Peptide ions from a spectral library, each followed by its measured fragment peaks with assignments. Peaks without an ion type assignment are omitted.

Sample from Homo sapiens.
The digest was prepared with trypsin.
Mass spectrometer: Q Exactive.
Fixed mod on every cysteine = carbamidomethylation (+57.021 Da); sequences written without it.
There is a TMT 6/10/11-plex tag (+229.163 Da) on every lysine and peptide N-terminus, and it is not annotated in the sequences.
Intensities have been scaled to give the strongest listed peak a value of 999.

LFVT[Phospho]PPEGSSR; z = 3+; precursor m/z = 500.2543
(112.09, 29) "imm R-NH3"
(120.08, 184) "imm F"
(158.09, 87) "y1-NH3"
(175.12, 172) "y1"
(195.11, 21) "PP internal"
(199.11, 76) "PE-CO internal"
(227.10, 83) "PE internal"
(230.17, 435) "whole tag"
(245.12, 60) "y2-NH3"
(262.15, 31) "y2"
(284.12, 38) "PEG internal"
(315.26, 225) "a1"
(316.65, 61) "y6^2"
(332.16, 19) "y3-NH3"
(343.25, 643) "b1"
(349.18, 25) "y3"
(365.18, 29) "y7^2"
(388.19, 35) "y4-H2O"
(389.18, 41) "y4-NH3"
(406.20, 308) "y4"
(462.33, 179) "a2"
(490.32, 999) "b2"
(517.24, 79) "y5-H2O"
(535.25, 172) "y5"
(561.39, 90) "a3"
(589.39, 220) "b3"
(614.29, 77) "y6-H2O"
(615.27, 51) "y6-NH3"
(632.30, 728) "y6"
(672.43, 241) "b4-H3PO4"
(729.35, 90) "y7"
(812.39, 30) "y8-H3PO4"
Confidence: almost certain, 99%